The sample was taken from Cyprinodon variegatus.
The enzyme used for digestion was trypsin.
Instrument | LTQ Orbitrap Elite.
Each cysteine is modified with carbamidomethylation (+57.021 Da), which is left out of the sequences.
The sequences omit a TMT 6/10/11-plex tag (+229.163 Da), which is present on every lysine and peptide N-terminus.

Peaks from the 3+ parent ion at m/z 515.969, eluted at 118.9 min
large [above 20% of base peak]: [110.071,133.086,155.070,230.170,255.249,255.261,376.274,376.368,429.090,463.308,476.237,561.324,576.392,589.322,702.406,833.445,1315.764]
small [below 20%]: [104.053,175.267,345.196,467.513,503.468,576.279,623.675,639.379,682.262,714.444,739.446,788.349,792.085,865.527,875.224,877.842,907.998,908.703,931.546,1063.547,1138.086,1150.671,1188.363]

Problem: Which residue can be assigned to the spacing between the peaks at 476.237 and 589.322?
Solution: Taking the difference yields 113.085, in agreement with leucine or isoleucine (L/I), residue mass 113.084.

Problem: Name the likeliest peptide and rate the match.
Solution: DMLLMHLSK (prob. 99%)

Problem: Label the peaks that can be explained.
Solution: Imm-M (104.053); Imm-H (110.071); tag ion (230.170); b1+ (345.196); y1+ (376.274); y2+ (463.308); b2+ (476.237); a3+ (561.324); y3+ (576.392); b3+ (589.322); b4+ (702.406); b5+ (833.445)